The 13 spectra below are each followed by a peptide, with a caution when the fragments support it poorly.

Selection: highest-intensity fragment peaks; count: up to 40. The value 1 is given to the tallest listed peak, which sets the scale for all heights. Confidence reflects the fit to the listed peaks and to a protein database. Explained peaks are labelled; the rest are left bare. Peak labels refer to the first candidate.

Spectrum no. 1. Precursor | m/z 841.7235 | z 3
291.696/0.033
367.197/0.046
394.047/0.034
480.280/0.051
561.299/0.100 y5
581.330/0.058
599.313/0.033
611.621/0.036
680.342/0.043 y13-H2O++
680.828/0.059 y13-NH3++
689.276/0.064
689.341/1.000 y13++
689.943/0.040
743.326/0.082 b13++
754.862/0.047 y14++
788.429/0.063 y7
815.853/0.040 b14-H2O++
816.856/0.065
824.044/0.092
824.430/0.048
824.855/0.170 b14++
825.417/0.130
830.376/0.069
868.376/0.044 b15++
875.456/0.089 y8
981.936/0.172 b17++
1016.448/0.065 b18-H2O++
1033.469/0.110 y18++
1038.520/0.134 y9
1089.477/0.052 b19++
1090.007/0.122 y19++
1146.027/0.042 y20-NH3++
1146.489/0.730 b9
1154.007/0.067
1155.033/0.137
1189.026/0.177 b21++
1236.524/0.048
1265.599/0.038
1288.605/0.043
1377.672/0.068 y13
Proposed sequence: NTEIYQHEMPGGQYSNLSQQAK
Posterior probability: 90%
Other candidates: none
Elemental formula: C107H163N31O38S
Theoretical neutral mass: 2522.1496 Da
Precursor error: -0.4 ppm

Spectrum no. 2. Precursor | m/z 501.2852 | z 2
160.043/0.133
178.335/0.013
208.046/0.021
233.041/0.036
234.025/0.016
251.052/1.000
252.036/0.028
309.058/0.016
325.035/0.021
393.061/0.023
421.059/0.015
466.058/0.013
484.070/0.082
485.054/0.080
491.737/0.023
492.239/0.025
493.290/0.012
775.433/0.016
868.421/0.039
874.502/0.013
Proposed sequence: GQVLENTLK
Posterior probability: 45%
Other candidates: none

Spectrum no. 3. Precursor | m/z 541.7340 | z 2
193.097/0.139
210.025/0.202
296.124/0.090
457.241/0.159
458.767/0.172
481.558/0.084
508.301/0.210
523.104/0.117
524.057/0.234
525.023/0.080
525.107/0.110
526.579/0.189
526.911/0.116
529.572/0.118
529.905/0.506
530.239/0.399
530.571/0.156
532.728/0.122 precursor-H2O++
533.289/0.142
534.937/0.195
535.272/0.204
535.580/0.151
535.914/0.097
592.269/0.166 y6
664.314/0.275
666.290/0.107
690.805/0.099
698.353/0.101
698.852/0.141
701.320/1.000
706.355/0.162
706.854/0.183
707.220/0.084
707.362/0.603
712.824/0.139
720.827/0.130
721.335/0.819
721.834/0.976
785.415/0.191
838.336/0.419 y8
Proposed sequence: MIDMSGSEGR
Posterior probability: 60%
Other candidates: none

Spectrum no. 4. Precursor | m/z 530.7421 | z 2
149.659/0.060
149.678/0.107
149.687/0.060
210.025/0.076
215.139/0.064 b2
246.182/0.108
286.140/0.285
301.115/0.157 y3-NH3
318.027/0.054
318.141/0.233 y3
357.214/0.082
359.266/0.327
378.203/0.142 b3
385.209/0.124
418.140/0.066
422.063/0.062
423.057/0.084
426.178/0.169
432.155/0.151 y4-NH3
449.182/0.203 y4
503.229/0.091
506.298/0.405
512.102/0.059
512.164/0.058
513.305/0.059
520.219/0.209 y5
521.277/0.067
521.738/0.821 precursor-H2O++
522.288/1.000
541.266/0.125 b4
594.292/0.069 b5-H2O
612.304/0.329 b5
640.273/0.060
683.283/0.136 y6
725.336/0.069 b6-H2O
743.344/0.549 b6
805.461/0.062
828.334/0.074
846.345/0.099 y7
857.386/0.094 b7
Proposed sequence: TIYYAMNGQ
Posterior probability: 99%
Other candidates: none
Elemental formula: C47H69N11O15S
Theoretical neutral mass: 1059.4695 Da
Precursor error: +0.1 ppm

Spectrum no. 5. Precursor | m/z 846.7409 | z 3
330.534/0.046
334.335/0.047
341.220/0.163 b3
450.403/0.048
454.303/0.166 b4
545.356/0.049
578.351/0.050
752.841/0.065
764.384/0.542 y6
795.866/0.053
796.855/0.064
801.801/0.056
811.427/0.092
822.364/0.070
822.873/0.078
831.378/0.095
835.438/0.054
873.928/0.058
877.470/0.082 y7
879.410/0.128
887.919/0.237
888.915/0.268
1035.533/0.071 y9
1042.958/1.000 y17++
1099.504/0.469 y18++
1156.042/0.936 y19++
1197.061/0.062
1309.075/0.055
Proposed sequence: NILLPYDFENDFSAIPDYLEK, carrying a sodium ion in place of a proton (+21.982 Da) at an undetermined site
Posterior probability: 40%
Other candidates: none

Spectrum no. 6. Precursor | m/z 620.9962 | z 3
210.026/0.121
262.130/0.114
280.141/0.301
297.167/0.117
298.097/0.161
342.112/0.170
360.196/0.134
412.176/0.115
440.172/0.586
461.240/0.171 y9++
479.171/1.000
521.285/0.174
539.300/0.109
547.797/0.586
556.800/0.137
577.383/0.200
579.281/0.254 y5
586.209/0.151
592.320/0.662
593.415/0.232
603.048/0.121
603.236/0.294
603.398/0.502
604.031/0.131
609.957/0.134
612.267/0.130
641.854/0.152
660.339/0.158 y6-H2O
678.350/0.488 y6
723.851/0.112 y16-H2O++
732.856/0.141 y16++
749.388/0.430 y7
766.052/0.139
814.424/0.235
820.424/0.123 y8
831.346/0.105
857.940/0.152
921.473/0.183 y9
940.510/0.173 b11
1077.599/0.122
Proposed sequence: IAIVGSGN[Deamidated]GAVTAAVDMVSK
Posterior probability: 90%
Other candidates: none
Elemental formula: C79H137N21O28S
Theoretical neutral mass: 1859.9663 Da
Precursor error: +0.3 ppm

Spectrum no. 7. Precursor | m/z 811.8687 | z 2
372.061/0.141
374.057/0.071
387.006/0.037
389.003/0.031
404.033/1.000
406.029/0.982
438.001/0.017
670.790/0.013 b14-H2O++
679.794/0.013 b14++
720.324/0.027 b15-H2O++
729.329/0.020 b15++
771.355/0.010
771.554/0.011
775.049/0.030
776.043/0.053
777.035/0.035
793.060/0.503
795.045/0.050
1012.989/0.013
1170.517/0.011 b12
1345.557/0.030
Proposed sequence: GTVC[Carbamidomethyl]SLGSHDGVGMVF
Posterior probability: 60%
Other candidates: none

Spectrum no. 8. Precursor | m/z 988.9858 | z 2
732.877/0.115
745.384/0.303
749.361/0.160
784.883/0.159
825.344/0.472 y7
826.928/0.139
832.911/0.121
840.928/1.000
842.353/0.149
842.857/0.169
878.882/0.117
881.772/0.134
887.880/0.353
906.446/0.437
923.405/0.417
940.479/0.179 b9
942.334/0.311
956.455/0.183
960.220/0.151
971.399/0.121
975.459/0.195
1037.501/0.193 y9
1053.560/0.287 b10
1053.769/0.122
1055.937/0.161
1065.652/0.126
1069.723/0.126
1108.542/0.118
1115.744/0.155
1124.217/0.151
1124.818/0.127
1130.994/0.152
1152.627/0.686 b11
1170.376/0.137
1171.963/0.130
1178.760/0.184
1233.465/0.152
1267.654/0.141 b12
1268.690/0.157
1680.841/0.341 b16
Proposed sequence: IIAVDENGQIVDGDQIMF
Posterior probability: 90%
Other candidates: none
Elemental formula: C86H137N21O30S
Theoretical neutral mass: 1975.9561 Da
Precursor error: +0.5 ppm

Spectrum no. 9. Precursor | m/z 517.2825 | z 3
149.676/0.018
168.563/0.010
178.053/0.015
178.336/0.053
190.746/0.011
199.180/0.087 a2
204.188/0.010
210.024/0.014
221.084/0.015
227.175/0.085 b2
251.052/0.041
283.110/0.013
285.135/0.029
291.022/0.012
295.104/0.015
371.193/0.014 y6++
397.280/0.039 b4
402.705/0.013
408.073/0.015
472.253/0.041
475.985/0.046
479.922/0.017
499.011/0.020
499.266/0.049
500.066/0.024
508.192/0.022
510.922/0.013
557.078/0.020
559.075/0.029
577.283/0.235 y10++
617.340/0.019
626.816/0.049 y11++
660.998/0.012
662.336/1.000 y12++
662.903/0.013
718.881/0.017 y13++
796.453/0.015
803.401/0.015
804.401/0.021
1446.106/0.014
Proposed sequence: LIAVPNNSQDTHLK
Posterior probability: 90%
Other candidates: none
Elemental formula: C67H112N20O22
Theoretical neutral mass: 1548.8260 Da
Precursor error: -0.2 ppm

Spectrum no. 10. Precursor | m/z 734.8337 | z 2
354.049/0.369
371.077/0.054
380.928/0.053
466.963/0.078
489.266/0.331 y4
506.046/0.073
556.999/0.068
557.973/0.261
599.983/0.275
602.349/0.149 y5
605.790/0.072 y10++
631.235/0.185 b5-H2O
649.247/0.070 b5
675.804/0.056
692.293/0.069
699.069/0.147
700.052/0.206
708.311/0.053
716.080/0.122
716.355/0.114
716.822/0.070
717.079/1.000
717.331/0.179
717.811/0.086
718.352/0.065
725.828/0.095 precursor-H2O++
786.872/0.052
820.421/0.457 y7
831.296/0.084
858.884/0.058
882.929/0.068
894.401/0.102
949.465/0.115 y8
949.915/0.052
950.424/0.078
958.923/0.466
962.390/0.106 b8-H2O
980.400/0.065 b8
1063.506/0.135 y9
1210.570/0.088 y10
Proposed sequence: EEFNESMINDIK
Posterior probability: 99%
Other candidates: none
Elemental formula: C62H97N15O24S
Theoretical neutral mass: 1467.6552 Da
Precursor error: -1.6 ppm

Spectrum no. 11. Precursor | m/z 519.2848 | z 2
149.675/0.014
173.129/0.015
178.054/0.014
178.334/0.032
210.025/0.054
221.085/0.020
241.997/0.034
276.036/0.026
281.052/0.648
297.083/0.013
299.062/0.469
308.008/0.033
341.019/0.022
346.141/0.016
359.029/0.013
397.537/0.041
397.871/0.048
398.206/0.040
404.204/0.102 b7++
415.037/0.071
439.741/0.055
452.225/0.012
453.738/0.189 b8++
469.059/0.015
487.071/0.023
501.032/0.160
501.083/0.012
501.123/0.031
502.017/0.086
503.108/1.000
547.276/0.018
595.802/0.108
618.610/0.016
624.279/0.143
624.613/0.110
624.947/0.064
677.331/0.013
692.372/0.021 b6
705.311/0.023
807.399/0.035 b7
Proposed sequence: DLVHNLDVI
Posterior probability: 25%
Other candidates: none

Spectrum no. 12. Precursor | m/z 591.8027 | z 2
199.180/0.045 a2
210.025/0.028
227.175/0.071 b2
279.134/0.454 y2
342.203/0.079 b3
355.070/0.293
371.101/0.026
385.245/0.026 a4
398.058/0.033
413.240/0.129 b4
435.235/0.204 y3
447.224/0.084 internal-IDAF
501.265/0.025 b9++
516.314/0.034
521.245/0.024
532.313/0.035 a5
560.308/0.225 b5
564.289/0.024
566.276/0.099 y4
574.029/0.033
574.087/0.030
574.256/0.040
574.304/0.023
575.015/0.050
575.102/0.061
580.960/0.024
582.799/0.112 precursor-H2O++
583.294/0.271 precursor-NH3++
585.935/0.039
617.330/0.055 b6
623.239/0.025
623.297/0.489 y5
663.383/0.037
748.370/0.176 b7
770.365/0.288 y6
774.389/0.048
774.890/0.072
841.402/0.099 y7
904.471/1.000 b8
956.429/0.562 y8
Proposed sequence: IIDAFGMRPY
Posterior probability: 99%
Other candidates: none
Elemental formula: C55H83N13O14S
Theoretical neutral mass: 1181.5903 Da
Precursor error: +0.4 ppm

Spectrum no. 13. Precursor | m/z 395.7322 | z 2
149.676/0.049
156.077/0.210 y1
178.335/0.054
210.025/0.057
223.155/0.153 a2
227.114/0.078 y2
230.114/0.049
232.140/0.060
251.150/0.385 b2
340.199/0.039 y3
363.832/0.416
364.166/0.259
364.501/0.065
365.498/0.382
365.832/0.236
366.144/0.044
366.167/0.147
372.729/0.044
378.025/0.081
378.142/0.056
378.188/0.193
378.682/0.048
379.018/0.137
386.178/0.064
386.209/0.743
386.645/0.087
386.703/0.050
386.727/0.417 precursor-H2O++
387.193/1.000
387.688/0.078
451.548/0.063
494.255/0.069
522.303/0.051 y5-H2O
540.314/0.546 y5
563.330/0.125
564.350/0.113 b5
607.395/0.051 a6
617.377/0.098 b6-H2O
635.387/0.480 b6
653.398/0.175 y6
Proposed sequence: HLSLIAH
Posterior probability: 98%
Other candidates: none
Elemental formula: C36H59N11O9
Theoretical neutral mass: 789.4497 Da
Precursor error: +0.2 ppm

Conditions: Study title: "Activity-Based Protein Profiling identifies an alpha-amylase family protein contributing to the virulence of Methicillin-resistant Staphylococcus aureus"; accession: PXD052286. Organism(s): Staphylococcus aureus. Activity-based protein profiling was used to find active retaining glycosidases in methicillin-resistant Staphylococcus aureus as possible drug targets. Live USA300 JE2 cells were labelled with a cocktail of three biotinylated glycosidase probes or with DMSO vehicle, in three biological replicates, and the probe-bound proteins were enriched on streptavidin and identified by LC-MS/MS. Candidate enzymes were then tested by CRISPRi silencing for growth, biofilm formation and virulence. Live cells labelled with biotinylated probes (2 µM) or DMSO, lysed in RIPA, streptavidin enrichment, on-bead trypsin digestion, C18 cleanup; nanoLC C18 60 min gradient, Orbitrap Exploris 480 DDA Top20; Proteome Discoverer 2.5. Experimental condition: strain: USA300 JE2; material: cells; medium: tryptic soy agar with 100 mM MgCl2; time: 24 h growth; extract: streptavidin enrichment of probe-labelled proteins. Cleavage enzyme: trypsin. Method used for fragmentation: CID.